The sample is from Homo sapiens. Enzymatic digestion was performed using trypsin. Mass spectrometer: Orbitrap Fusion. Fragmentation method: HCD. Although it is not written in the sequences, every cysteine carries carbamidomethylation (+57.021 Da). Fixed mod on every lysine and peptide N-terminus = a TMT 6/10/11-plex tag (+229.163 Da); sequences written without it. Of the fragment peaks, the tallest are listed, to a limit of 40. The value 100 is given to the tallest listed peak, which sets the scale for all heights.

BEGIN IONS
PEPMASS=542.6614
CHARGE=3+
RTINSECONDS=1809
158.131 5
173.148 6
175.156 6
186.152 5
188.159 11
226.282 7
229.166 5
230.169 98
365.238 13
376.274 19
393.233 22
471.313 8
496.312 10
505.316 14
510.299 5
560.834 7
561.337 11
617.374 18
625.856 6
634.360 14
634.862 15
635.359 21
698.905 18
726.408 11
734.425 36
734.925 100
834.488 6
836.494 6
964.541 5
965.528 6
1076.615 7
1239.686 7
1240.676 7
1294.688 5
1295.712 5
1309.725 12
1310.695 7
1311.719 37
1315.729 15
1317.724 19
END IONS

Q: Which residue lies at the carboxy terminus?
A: Lysine (K).

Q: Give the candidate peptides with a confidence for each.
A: YLEKEEK (confidence 99%)

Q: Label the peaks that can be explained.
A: cleaved tag at 230.169, a1+ at 365.238, y1+ at 376.274, b1+ at 393.233, y4++ at 496.312, y2+ at 505.316, y5++ at 560.834, b5++ at 561.337, y6++ at 617.374, b6++ at 625.856, y3+ at 634.360, b3+ at 635.359